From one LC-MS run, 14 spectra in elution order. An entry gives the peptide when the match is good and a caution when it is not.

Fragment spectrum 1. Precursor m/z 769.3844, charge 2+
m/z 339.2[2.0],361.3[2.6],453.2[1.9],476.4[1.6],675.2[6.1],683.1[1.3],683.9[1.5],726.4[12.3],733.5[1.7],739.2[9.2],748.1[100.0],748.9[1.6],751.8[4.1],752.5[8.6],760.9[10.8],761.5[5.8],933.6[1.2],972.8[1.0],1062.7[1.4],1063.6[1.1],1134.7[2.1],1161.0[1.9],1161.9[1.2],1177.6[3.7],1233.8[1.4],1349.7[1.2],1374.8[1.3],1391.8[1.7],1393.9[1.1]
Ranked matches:
1) [+43.0058]-TGVRGYKQEDVDK, 35%
Ion assignments:
361.3: y3 +VDK
476.4: y4 +D
339.2: b6 2+
933.6: b8 +KQ
1062.7: b9 +E
1177.6: b10 +D
1391.8: b12 +VD

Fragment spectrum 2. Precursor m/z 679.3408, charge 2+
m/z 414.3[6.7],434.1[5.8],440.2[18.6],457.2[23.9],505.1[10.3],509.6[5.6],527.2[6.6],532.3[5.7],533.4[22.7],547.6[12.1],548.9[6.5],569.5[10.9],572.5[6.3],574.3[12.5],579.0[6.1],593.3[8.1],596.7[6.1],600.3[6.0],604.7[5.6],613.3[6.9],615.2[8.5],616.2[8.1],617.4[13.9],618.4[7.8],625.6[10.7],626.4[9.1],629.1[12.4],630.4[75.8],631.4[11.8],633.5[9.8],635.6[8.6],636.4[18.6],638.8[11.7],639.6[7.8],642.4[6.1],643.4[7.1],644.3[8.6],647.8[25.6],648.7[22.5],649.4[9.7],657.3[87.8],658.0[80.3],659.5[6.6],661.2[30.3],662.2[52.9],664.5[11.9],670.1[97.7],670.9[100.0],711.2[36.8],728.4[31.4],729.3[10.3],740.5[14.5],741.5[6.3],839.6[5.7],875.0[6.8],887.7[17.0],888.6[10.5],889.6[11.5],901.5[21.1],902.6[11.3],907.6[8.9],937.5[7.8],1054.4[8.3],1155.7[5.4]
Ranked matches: no peptide assigned

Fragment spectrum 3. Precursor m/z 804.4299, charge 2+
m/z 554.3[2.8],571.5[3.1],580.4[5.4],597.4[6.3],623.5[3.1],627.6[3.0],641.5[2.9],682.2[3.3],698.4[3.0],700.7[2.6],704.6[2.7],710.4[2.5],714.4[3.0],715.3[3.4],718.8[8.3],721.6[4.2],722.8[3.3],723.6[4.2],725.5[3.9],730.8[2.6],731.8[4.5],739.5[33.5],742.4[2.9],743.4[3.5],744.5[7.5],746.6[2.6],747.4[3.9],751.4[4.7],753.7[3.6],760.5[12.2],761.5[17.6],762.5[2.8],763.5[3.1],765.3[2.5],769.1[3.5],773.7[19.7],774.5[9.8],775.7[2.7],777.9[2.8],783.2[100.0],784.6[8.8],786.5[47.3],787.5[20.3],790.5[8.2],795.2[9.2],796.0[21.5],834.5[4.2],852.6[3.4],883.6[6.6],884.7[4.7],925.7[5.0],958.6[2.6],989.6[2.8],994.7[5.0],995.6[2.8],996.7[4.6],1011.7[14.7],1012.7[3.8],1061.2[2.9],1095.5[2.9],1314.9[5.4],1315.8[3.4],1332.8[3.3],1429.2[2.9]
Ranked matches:
1) [+43.0058]-HISTDQPAGRLIEK, 90%
Modified residues: carbamylation on the N-terminus; Residues whose order the peaks leave open: H1-D5, A8-I12, E13-K14
Ion assignments:
786.5: y7
883.6: y8 +P
1011.7: y9 +Q
597.4: b5
725.5: b6 +Q
1332.8: b12
641.5: y5-NH3
994.7: y9-NH3
787.5: y7 isotope
884.7: y8 isotope
995.6: y9-NH3 isotope
1012.7: y9 isotope

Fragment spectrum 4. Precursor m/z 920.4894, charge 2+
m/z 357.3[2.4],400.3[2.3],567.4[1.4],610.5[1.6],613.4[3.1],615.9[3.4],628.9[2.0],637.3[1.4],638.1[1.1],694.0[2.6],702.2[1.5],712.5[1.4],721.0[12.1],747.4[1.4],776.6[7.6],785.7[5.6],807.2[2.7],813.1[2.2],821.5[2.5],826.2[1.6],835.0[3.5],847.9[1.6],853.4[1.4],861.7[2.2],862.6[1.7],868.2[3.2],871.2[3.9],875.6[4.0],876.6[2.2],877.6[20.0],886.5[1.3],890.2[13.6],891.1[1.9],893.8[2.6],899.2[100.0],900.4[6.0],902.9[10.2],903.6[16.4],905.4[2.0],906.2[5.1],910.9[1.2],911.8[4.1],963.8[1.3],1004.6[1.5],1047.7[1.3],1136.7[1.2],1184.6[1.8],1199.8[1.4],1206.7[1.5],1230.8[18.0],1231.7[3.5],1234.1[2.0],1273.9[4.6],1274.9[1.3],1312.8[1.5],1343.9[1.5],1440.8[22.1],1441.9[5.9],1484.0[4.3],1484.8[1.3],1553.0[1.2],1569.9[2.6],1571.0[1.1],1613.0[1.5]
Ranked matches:
1) [+43.0058]-VKEPLPEEYVYFRK, 60%
2) VK[+43.0058]EPLPEEYVYFRK, 25%
The peaks do not settle the modification site.
Ion assignments (best match):
613.4: y4
875.6: y6 +YV
1230.8: y9 +PEE
615.9: y9 2+
1440.8: y11 +PL
721.0: y11 2+
1569.9: y12 +E
785.7: y12 2+
400.3: b3 +[+43.0058]-VKE
776.6: y12-H2O 2+
911.8: precursor-H2O 2+
876.6: y6 isotope
1231.7: y9 isotope
1441.9: y11 isotope
1571.0: y12 isotope

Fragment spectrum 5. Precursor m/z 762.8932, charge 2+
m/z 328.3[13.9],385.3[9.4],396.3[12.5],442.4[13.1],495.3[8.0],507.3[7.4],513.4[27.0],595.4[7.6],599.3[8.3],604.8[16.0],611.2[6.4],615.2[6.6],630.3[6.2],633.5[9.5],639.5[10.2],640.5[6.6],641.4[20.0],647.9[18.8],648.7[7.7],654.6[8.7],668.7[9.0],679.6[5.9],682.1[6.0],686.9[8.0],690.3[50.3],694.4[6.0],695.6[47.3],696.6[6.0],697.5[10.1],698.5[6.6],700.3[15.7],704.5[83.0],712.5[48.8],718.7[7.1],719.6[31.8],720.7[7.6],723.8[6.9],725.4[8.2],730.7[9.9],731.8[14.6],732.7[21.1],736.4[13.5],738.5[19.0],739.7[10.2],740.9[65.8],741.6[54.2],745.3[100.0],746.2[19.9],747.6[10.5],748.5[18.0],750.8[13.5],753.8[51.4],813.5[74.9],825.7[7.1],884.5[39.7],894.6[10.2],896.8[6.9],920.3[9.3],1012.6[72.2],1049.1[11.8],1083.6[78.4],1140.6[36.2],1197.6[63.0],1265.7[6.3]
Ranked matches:
1) [+57.0215]-FAHTDAIAQAGGPLV, 65%
2) FAH[+57.0215]TDAIAQAGGPLV, 5%
The peaks do not settle the modification site.
Ion assignments (best match):
328.3: y3 +PLV
385.3: y4 +G
442.4: y5 +G
513.4: y6 +A
641.4: y7 +Q
712.5: y8 +A
825.7: y9 +I
700.3: b6
813.5: b7 +I
884.5: b8 +A
1012.6: b9 +Q
1083.6: b10 +A
1140.6: b11 +G
1197.6: b12 +G
599.3: b12 2+
647.9: b13 2+ +P
704.5: b14 2+ +L
495.3: y6-H2O
694.4: y8-H2O
611.2: b5-H2O
753.8: precursor-H2O 2+

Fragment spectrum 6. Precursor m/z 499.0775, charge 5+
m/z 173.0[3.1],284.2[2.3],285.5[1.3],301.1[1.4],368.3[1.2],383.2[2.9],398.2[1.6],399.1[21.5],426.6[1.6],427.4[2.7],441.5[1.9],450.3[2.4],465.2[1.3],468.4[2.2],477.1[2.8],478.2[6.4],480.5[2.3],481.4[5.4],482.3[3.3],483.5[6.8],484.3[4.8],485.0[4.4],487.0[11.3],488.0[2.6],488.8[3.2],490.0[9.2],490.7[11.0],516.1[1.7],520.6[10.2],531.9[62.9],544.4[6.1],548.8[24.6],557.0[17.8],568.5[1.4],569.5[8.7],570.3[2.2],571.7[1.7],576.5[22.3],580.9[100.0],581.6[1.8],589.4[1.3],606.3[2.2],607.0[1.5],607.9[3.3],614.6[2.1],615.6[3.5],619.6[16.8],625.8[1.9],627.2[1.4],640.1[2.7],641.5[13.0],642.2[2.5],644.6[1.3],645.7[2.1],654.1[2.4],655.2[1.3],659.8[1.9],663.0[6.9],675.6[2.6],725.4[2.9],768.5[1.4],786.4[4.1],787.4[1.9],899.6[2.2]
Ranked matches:
1) [+43.0058]-EQLRTDLPAFRPGDTLRVHVK, 85%
Modified residues: carbamylation on the N-terminus; Residues whose order the peaks leave open: Q2-R4, T5-D6, P8-T15, L16-V18, H19-K21
Ion assignments:
383.2: y3 +HVK
531.9: y14 3+
569.5: y15 3+ +L
641.5: y17 3+ +TD
173.0: b1 +[+43.0058]-E
786.4: b6
899.6: b7 +L
450.3: b7 2+
580.9: b15 3+
490.0: b12 3+ or b8-H2O 2+
787.4: b6 isotope

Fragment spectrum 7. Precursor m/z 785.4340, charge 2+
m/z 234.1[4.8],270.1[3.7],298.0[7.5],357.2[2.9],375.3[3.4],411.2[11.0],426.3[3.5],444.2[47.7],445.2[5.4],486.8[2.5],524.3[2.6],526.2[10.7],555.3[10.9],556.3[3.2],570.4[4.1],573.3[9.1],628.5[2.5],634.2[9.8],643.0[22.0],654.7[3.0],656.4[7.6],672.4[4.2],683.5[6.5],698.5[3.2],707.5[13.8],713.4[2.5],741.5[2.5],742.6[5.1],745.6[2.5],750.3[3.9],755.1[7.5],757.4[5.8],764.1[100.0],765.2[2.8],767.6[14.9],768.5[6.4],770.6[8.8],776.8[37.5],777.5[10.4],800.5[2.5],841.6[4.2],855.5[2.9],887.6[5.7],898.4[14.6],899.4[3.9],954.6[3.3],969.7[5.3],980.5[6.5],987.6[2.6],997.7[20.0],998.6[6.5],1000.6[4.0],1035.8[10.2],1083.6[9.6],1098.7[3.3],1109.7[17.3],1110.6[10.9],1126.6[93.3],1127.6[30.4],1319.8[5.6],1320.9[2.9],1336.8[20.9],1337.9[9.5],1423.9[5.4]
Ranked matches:
1) [+43.0058]-IEQRLSQVEPISK, 90%
Modified residues: carbamylation on the N-terminus; Residues whose order the peaks leave open: Q3-R4, P10-I11
Ion assignments:
234.1: y2 +SK
444.2: y4 +PI
573.3: y5 +E
672.4: y6 +V
800.5: y7 +Q
887.6: y8 +S
1000.6: y9 +L
643.0: y11 2+ +QR
707.5: y12 2+ +E
570.4: b4
683.5: b5 +L
770.6: b6 +S
898.4: b7 +Q
997.7: b8 +V
1126.6: b9 +E
1336.8: b11 +PI
1423.9: b12 +S
426.3: y4-H2O
634.2: y11-H2O 2+
980.5: b8-NH3
1109.7: b9-NH3
1319.8: b11-NH3
742.6: a6
1098.7: a9
776.8: precursor-H2O 2+
445.2: y4 isotope
899.4: b7 isotope
998.6: b8 isotope
1110.6: b9-NH3 isotope
1127.6: b9 isotope
1320.9: b11-NH3 isotope
1337.9: b11 isotope

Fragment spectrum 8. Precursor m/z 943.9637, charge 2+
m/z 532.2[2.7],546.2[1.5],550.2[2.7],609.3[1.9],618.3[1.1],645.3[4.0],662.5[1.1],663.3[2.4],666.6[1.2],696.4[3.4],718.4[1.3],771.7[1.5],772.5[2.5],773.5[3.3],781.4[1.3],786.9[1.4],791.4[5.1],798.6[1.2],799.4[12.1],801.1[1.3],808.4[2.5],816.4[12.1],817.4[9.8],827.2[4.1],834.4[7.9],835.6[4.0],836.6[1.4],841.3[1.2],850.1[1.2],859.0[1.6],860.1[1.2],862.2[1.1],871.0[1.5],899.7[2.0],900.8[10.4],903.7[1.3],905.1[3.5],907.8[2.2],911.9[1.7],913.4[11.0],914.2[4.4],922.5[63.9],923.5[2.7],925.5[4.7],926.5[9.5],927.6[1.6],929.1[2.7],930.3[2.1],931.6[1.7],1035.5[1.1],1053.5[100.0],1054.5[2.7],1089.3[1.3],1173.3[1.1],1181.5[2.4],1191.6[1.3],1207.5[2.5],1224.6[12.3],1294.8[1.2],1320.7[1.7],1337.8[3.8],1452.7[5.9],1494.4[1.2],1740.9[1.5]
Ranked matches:
1) VATYDLK[+43.0058]PEMSAYEVK, 90%
Modified residues: carbamylation on K7; Residues whose order the peaks leave open: V1-T3, P8-M10, A12-K16
Ion assignments:
609.3: y5
696.4: y6 +S
1053.5: y9 +PEM
1224.6: y10 +K[+43.0058]
1337.8: y11 +L
1452.7: y12 +D
808.4: y13 2+ +Y
550.2: b5
663.3: b6 +L
834.4: b7 +K[+43.0058]
1207.5: y10-NH3
799.4: y13-H2O 2+
532.2: b5-H2O
645.3: b6-H2O
816.4: b7-H2O
913.4: b8-H2O
1054.5: y9 isotope

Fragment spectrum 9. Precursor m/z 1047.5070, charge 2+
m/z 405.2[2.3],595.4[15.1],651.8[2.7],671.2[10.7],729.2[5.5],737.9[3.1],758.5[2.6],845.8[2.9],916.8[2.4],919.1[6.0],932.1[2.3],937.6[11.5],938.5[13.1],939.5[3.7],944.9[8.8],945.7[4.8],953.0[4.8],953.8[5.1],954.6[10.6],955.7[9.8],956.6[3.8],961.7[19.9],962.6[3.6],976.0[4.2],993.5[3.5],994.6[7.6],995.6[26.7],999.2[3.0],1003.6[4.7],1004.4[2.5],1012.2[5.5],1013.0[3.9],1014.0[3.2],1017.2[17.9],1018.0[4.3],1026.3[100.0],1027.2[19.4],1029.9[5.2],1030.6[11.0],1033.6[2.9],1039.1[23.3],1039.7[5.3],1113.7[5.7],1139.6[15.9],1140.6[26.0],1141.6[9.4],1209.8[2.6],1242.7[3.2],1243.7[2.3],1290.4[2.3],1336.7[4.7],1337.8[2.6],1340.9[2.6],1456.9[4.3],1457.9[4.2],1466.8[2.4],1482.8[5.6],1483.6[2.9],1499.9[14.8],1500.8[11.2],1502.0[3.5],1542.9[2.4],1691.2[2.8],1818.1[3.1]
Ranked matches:
1) [+43.0058]-TLFFSDVQARGAYPGYMK, 40%
Ion assignments:
595.4: y5
758.5: y6 +Y
1113.7: y10
1340.9: y12 +VQ
671.2: y12 2+
1542.9: y14 +SD
919.1: y16 2+ +FF
405.2: b3 +[+43.0058]-TLF
1336.7: b12
1499.9: b13 +Y
1482.8: b13-NH3
953.8: a8
1337.8: b12 isotope
1500.8: b13 isotope

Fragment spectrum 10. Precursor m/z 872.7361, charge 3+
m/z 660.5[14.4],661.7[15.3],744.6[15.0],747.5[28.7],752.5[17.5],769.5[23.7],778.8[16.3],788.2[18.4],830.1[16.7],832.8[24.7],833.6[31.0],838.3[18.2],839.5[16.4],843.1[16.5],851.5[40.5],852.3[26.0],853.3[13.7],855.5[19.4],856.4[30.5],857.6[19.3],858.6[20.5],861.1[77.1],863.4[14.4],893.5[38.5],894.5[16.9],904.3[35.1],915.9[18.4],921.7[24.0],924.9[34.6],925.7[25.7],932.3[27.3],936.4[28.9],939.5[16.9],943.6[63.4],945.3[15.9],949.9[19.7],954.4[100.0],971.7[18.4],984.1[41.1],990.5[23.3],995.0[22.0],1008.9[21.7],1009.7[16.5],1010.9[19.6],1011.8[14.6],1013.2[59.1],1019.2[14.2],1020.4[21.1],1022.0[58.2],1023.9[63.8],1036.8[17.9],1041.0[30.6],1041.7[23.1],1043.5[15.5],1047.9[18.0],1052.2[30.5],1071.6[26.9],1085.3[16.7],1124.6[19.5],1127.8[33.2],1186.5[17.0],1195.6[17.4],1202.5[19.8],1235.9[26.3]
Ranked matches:
1) [+57.0215]-GVNFYMPEDVLVADDFSNDANVK, 40%
Ion assignments:
660.5: y6
1124.6: y10
1195.6: y11 +A
924.9: y17 2+
1071.6: y19 2+ +YM
661.7: b11 2+
1235.9: b22 2+

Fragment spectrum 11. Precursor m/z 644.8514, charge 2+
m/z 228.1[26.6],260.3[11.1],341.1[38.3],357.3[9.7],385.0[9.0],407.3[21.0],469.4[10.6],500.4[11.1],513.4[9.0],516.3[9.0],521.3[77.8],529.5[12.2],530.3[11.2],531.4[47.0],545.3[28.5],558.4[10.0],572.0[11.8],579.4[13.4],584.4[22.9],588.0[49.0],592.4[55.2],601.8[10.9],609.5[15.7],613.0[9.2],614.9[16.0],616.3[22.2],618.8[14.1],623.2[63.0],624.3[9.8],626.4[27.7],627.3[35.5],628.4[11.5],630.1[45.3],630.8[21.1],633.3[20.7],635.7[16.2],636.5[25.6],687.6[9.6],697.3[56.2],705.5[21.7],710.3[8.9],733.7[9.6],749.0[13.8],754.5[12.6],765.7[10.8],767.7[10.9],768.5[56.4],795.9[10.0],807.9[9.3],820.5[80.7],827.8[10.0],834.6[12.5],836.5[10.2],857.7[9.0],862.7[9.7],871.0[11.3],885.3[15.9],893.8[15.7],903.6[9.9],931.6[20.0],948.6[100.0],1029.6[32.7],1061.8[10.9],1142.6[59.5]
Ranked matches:
1) [+43.0058]-ALIQDIANM[+15.9949]LK, 90%
Modified residues: carbamylation on the N-terminus and oxidation on M9; Residues whose order the peaks leave open: none
Ion assignments:
260.3: y2 +LK
407.3: y3 +M[+15.9949]
521.3: y4 +N
592.4: y5 +A
705.5: y6 +I
820.5: y7 +D
948.6: y8 +Q
1061.8: y9 +I
531.4: y9 2+
588.0: y10 2+ +L
228.1: b2 +[+43.0058]-AL
341.1: b3 +I
469.4: b4 +Q
584.4: b5 +D
697.3: b6 +I
768.5: b7 +A
1029.6: b9 +NM[+15.9949]
1142.6: b10 +L

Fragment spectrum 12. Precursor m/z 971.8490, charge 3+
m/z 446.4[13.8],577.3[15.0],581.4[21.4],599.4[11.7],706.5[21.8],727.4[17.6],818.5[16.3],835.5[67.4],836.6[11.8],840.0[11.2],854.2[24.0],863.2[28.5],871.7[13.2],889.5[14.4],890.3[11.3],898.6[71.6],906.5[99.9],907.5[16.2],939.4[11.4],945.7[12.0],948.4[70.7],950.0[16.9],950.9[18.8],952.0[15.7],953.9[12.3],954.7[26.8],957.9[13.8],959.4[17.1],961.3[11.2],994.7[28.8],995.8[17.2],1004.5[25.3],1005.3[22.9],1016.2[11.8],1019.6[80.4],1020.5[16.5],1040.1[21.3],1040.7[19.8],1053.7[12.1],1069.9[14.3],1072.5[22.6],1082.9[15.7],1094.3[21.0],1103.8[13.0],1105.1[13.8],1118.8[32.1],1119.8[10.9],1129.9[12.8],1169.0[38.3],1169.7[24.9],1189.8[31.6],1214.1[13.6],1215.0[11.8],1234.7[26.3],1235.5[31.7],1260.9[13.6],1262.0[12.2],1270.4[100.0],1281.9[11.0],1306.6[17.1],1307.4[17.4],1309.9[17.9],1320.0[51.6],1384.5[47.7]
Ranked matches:
1) [+57.0215]-IDLSLKPGLPAFQDTAAVLAEEMAVEK, 50%
Ion assignments:
446.4: y4
577.3: y5 +M
706.5: y6 +E
835.5: y7 +E
906.5: y8 +A
1019.6: y9 +L
1118.8: y10 +V
1189.8: y11 +A
1260.9: y12 +A
1094.3: y21 2+
599.4: b5
994.7: b9
1309.9: b12 +PAF
863.2: b16 2+
898.6: b17 2+ +A
948.4: b18 2+ +V
1105.1: b21 2+ +LAE
1169.0: b22 2+ +E
1234.7: b23 2+ +M
1270.4: b24 2+ +A
1320.0: b25 2+ +V
1384.5: b26 2+ +E
854.2: b16-H2O 2+
1281.9: a12
818.5: y7-NH3 or b15-H2O 2+
836.6: y7 isotope
907.5: y8 isotope
995.8: b9 isotope
1020.5: y9 isotope
1119.8: y10 isotope
1262.0: y12 isotope

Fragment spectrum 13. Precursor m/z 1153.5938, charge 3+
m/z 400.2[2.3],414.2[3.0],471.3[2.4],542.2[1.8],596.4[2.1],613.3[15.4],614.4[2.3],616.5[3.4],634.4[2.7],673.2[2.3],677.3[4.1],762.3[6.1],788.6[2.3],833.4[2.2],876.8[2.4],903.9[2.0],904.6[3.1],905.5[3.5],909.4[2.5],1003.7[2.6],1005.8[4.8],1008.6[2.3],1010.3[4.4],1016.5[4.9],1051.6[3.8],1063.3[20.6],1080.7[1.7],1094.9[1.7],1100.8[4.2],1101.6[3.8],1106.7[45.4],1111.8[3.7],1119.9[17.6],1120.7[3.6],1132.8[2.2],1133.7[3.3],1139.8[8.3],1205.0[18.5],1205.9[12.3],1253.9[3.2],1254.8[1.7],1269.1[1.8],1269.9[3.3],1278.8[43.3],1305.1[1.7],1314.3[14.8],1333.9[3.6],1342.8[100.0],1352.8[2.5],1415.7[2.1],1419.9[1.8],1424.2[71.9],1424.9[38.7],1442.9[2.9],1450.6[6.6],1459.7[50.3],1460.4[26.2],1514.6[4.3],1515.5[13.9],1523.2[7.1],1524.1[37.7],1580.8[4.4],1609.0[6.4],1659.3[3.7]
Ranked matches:
1) [+43.0058]-VTGLQAYGAFVALDEETQGLVHISEVTHGFVK, 35%
Ion assignments:
1352.8: y12
1005.8: y18 2+
1063.3: y19 2+ +D
1119.9: y20 2+ +L
1205.0: y22 2+ +VA
1424.2: y26 2+
1459.7: y27 2+ +A
1106.7: y31 3+
414.2: b4
542.2: b5 +Q
613.3: b6 +A
833.4: b8 +YG
904.6: b9 +A
1051.6: b10 +F
596.4: b6-NH3
614.4: b6 isotope

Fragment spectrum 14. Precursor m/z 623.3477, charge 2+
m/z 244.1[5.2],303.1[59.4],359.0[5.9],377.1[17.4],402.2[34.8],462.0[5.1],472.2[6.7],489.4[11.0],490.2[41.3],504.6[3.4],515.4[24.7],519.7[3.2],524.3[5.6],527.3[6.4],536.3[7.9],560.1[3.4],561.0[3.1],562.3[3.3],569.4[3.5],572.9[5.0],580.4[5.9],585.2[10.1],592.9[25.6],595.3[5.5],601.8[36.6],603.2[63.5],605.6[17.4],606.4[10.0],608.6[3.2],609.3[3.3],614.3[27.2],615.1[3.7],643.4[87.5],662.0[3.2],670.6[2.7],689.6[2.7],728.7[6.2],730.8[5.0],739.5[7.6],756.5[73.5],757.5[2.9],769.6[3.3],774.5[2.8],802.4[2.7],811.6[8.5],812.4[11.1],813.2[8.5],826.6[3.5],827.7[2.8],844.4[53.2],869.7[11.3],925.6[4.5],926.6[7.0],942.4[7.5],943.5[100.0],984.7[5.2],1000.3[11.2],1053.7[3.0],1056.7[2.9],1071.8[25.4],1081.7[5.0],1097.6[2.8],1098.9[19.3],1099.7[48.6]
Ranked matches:
1) [+43.0058]-MSDLLQIVGVK, 90%
Modified residues: carbamylation on the N-terminus; Residues whose order the peaks leave open: none
Ion assignments:
303.1: y3 +GVK
402.2: y4 +V
515.4: y5 +I
643.4: y6 +Q
756.5: y7 +L
869.7: y8 +L
984.7: y9 +D
1071.8: y10 +S
536.3: y10 2+
377.1: b3 +[+43.0058]-MSD
490.2: b4 +L
603.2: b5 +L
844.4: b7 +QI
943.5: b8 +V
1000.3: b9 +G
1099.7: b10 +V
739.5: y7-NH3
244.1: b2-H2O
359.0: b3-H2O
472.2: b4-H2O
585.2: b5-H2O
925.6: b8-H2O
614.3: precursor-H2O 2+
757.5: y7 isotope

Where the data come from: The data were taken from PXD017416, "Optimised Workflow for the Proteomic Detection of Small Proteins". The specimen is from Bacillus subtilis subsp. subtilis str. 168. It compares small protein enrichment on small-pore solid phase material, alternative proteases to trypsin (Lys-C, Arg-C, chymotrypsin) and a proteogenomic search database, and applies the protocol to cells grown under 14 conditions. The sample: strain: 168 trp+; material: cells; extract: Lys-C digest; method: LTQ Orbitrap Elite, CID. Protein digestion was performed with trypsin. Method used for fragmentation: CID. Fragment masses are of low resolution, good to about 0.5 m/z.